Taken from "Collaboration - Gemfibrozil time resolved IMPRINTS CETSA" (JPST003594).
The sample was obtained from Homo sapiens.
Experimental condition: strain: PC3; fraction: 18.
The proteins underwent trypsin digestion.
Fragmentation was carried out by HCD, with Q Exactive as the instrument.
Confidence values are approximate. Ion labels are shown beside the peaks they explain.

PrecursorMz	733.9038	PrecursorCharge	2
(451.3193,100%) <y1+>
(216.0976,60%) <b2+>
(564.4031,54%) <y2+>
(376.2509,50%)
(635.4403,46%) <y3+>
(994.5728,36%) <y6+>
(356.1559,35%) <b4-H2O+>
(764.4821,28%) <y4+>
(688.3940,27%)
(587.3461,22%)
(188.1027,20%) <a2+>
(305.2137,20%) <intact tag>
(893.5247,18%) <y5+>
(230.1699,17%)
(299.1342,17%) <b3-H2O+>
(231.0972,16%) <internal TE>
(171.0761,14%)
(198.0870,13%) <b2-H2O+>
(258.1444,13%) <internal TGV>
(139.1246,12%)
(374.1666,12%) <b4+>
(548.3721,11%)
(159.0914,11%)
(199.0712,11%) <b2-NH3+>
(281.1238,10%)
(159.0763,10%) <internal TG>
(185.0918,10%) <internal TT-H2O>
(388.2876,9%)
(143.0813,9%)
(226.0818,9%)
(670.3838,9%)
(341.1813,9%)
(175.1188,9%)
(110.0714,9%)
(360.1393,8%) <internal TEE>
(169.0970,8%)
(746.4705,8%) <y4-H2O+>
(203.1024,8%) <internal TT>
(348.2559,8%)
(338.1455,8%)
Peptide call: NTTGVTEEALK(+304.21)
Posterior probability: 99%
Monoisotopic mass: 1465.7949 Da; Bonds covered: 8 of 10; Source protein: Spectrin alpha chain, non-erythrocytic 1 (SPTAN1, Q13813); Protein positions: 2316-2326; Organism: Homo sapiens; Order not fixed by the main ion series: N1-T2, T3-G4